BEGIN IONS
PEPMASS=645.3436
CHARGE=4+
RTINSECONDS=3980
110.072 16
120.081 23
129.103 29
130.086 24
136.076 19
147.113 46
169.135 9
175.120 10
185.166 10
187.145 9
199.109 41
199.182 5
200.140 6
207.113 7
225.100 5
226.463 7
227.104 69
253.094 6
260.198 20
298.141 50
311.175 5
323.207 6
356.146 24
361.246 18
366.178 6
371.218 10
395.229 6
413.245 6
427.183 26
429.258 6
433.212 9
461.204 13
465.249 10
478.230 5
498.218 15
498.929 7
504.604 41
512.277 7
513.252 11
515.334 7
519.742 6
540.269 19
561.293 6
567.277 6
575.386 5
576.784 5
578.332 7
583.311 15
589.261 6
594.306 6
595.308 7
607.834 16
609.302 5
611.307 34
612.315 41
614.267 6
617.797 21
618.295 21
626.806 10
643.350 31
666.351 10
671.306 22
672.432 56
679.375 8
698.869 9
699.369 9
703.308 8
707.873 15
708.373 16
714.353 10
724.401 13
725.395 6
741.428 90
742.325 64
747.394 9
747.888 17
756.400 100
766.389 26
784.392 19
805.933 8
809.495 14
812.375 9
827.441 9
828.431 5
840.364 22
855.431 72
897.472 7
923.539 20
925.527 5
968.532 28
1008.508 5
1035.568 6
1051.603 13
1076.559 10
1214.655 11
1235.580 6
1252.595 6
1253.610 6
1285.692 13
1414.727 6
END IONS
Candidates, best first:
  APEEALMILVPEAYQNHPTLTIK (prob. 99%)
Modifications: none | Precursor mass error: -2.3 ppm | Intensity explained: 59% | Backbone bonds with an ion: 17 of 22 | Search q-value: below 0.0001 | Observed mass: 2577.345 Da | Order taken from the database: A1-E3, M7-I8, P18-L20
Annotated peaks: y1 +K at 147.113, y2 +I at 260.198, y3 +T at 361.246, y6 +PTL at 672.432, y7 +H at 809.495, y8 +N at 923.539, y9 +Q at 1051.603, y10 +Y at 1214.655, y10^2 at 607.834, y11 +A at 1285.692, y11^2 at 643.350, y12 +E at 1414.727, y12^2 at 707.873, y13^2 +P at 756.400, y13^3 at 504.604, y14^2 +V at 805.933, b3 +APE at 298.141, b4 +E at 427.183, b5 +A at 498.218, b6 +L at 611.307, b8 +MI at 855.431, y1-H2O at 129.103, y1-NH3 at 130.086, y12-H2O^2 at 698.869, y13-H2O^2 at 747.394, y13-NH3^2 at 747.888, a6 at 583.311, a8 at 827.441, internal-PT at 199.109, internal-PE at 227.104, internal-PEE at 356.146, internal-ALMI at 429.258, internal-PEAY at 461.204, internal-PEEAL at 540.269, internal-PEAYQ at 589.261, internal-PEEALM at 671.306, internal-PEAYQN at 703.308, imm. H at 110.072, imm. Y at 136.076, y12-H2O^2+i at 699.369, y12^2+i at 708.373

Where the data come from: Peptides were produced with trypsin as the protease. Fragmentation was done with HCD.